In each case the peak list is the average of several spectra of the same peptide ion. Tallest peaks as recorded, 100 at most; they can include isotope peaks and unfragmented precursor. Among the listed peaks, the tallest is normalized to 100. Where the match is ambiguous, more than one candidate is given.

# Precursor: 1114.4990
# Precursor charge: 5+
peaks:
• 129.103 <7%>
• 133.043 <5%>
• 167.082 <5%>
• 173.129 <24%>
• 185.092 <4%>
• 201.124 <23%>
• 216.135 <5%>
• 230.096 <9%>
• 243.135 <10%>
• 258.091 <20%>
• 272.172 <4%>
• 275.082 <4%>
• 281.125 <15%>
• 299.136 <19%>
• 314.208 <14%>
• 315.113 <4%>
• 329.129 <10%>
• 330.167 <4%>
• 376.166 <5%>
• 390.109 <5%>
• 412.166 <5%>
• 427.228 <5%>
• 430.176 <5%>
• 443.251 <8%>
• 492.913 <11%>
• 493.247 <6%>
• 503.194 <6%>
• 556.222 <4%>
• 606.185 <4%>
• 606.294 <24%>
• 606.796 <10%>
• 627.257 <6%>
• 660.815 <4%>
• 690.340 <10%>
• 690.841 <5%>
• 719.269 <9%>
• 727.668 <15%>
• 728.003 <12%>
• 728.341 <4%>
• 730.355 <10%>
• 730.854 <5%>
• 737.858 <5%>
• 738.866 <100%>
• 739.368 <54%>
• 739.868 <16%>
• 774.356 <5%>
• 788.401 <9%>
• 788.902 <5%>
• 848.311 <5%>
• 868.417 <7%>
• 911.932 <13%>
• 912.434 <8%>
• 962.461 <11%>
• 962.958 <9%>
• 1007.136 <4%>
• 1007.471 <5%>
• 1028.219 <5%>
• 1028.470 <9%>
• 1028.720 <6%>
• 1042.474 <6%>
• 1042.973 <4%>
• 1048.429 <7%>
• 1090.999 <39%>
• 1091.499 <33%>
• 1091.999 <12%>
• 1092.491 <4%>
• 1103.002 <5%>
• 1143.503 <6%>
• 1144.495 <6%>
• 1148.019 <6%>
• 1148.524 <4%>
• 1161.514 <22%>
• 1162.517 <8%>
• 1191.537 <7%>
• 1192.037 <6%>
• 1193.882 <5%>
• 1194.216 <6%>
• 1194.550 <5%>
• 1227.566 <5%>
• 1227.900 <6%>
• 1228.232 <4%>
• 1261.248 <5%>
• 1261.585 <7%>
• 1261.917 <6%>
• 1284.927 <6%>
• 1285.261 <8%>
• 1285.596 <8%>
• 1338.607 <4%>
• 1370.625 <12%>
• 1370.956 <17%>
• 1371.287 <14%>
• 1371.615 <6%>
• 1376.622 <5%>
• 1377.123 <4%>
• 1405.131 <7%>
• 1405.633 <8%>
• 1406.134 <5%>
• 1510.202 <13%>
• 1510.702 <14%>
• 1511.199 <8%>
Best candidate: SLLESEDC[Carbamidomethyl]NLPSNPC[Carbamidomethyl]ATTNAC[Carbamidomethyl]SKPIGPC[Carbamidomethyl]LSNPC[Carbamidomethyl]TSC[Carbamidomethyl]VPPAPC[Carbamidomethyl]TPC[Carbamidomethyl]APRPR
Certainty: 99%
Modified residues: carbamidomethylation on C8, carbamidomethylation on C15, carbamidomethylation on C21, carbamidomethylation on C28, carbamidomethylation on C33, carbamidomethylation on C36, carbamidomethylation on C42 and carbamidomethylation on C45
Explained intensity: 93%
Bond coverage: 27 of 49
Order not shown by the fragments: S1-L2, S5-D7, C8-N9, P11-N13, P14-C15, N19-K23, P24-I25, P27-L29, P39-A40, P41-T43, P44-R48, P49-R50
Peak labels: 738.866 (y13++) | 739.368 (y13++ isotope) | 1090.999 (y19++) | 1091.499 (y19++ isotope) | 606.294 (y10++) | 173.129 (a2+) | 201.124 (b2+) | 1161.514 (b10+) | 258.091 (internal PC[Carbamidomethyl]) | 299.136 (internal PSN) | 1370.956 (y37+++ isotope) | 739.868 (y13++ 2nd isotope) | 727.668 (y19+++) | 281.125 (internal PSN-H2O) | 1510.702 (y27++ isotope) | 1371.287 (y37+++ 2nd isotope) | 314.208 (b3+) | 1510.202 (y27++) | 911.932 (y16++) | 1370.625 (y37+++) | 728.003 (y19+++ isotope) | 1091.999 (y19++ 2nd isotope) | 492.913 (y13+++) | 962.461 (y17++) | 690.340 (y12++) | 243.135 (internal LE) | 730.355 (y13-NH3++) | 329.129 (internal PC[Carbamidomethyl]A) | 606.796 (y10++ isotope) | 230.096 (internal PC[Carbamidomethyl]-CO) | 962.958 (y17++ isotope) | 788.401 (y14++) | 1285.261 (y35+++ isotope) | 443.251 (b4+) | 912.434 (y16++ isotope) | 1162.517 (b10+ isotope) | 1511.199 (y27++ 2nd isotope) | 1285.596 (y35+++ 2nd isotope) | 1405.633 (y25++ isotope) | 1405.131 (y25++) | 1048.429 (b9+) | 1261.585 (y34+++ isotope) | 1191.537 (y21++) | 868.417 (y15++) | 1371.615 (y37+++ 3rd isotope) | 1143.503 (b10-H2O+) | 1261.917 (y34+++ 2nd isotope) | 493.247 (y13+++ isotope) | 1192.037 (y21++ isotope) | 627.257 (internal PSNPC[Carbamidomethyl]A) | 1284.927 (y35+++) | 1194.216 (y32+++ isotope) | 1144.495 (b10-H2O+ isotope) | 1227.900 (y33+++ isotope) | 1148.019 (y20++) | 503.194 (internal DC[Carbamidomethyl]NL) | 1042.474 (y18++) | 1376.622 (y24++) | 1261.248 (y34+++) | 167.082 (internal PS-H2O) | 430.176 (internal PC[Carbamidomethyl]AT) | 427.228 (y7++) | 788.902 (y14++ isotope) | 216.135 (internal SK) | 390.109 (internal DC[Carbamidomethyl]N) | 1007.471 (y27+++ isotope) | 1193.882 (y32+++) | 376.166 (internal C[Carbamidomethyl]SK) | 730.854 (y13-NH3++ isotope) | 133.043 (C(cam) immonium) | 1194.550 (y32+++ 2nd isotope) | 1227.566 (y33+++) | 774.356 (b7+) | 1406.134 (y25++ 2nd isotope) | 690.841 (y12++ isotope) | 1377.123 (y24++ isotope) | 1148.524 (y20++ isotope) | 315.113 (internal GPC[Carbamidomethyl]) | 556.222 (internal PSNPC[Carbamidomethyl]) | 728.341 (y19+++ 2nd isotope) | 275.082 (internal C[Carbamidomethyl]N) | 330.167 (internal LES) | 1092.491 (y19++ 3rd isotope) | 1007.136 (y27+++) | 1228.232 (y33+++ 2nd isotope) | 185.092 (internal PS) | 1042.973 (y18++ isotope) | 272.172 (y2+)

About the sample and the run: The sample was sourced from Homo sapiens. Frag. method: HCD.